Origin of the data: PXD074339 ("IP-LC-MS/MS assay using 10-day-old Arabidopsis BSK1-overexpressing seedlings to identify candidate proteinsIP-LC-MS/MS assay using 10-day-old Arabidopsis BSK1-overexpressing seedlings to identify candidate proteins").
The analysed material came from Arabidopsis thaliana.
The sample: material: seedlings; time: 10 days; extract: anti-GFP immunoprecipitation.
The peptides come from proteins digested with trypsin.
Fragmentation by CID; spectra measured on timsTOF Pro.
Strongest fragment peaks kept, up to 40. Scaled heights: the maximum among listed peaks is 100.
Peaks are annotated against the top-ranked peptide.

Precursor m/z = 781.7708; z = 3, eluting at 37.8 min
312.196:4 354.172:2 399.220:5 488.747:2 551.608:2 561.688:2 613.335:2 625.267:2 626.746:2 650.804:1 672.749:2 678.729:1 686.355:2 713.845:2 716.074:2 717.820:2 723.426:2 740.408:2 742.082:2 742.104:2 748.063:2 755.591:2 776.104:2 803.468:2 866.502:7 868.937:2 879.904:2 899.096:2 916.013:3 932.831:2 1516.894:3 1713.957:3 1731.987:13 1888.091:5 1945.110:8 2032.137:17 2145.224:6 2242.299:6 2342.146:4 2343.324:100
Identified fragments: 312.196 b3+, 723.426 y14++, 740.408 b8+, 776.104 parent-NH3+++, 866.502 y17++, 1516.894 y15+, 1713.957 y17-H2O+, 1731.987 y17+, 1888.091 y19+, 1945.110 y20+, 2032.137 y21+, 2145.224 y22+, 2242.299 y23+, 2343.324 parent+
Likeliest peptide: TPISGGVQSATSAHGLPRPALAVR - fairly confident, 90%
Calculated monoisotopic mass: 2342.2819 Da; Mass error: +3.7 ppm; Cleavages seen: 9 of 23; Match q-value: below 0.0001; Measured neutral mass: 2342.291 Da; Stretches of unproven order: G6-V7, T11-R24